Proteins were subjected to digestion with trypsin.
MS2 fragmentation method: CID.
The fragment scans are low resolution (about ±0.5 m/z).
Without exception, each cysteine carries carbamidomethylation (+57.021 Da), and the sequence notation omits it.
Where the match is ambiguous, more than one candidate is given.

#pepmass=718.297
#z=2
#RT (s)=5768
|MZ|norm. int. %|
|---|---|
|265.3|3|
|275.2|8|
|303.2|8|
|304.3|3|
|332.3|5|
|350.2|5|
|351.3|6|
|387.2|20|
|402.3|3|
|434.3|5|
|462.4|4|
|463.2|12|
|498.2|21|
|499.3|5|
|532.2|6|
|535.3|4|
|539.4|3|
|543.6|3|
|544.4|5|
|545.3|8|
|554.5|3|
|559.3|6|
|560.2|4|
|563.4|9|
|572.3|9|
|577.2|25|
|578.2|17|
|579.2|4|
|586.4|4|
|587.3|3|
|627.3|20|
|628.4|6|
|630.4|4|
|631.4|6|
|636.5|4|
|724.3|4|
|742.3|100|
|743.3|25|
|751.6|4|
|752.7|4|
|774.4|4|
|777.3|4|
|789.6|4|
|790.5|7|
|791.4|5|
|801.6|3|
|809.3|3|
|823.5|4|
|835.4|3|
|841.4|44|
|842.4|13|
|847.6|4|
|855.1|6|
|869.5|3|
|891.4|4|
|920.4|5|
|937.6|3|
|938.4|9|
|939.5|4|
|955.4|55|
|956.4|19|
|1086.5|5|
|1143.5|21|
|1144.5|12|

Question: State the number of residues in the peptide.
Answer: 12 amino acid residues.

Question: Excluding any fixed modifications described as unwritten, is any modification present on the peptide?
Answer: Yes. To be listed: oxidation on M10.

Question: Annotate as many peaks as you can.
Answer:
y3: 351.3
y4: 498.2
y5: 627.3
y6: 742.3
y7: 841.4
y8: 955.4
y9: 1086.5
y10: 1143.5
y10^2: 572.3
b3: 350.2
b7: 809.3
y6-H2O: 724.3
y7-H2O: 823.5
y10-H2O^2: 563.4
b2-H2O: 275.2
b3-H2O: 332.3
b4-H2O: 463.2
b5-H2O: 577.2
b8-H2O: 920.4
b8 or y8-NH3: 938.4
y4 iso1: 499.3
y5 iso1: 628.4
y6 iso1: 743.3
y7 iso1: 842.4
y8 iso1: 956.4
y10 iso1: 1144.5

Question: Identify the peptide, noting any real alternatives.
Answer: EYGMNVDEFM[+15.9949]GK, probability 99%

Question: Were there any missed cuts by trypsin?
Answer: No missed cleavages.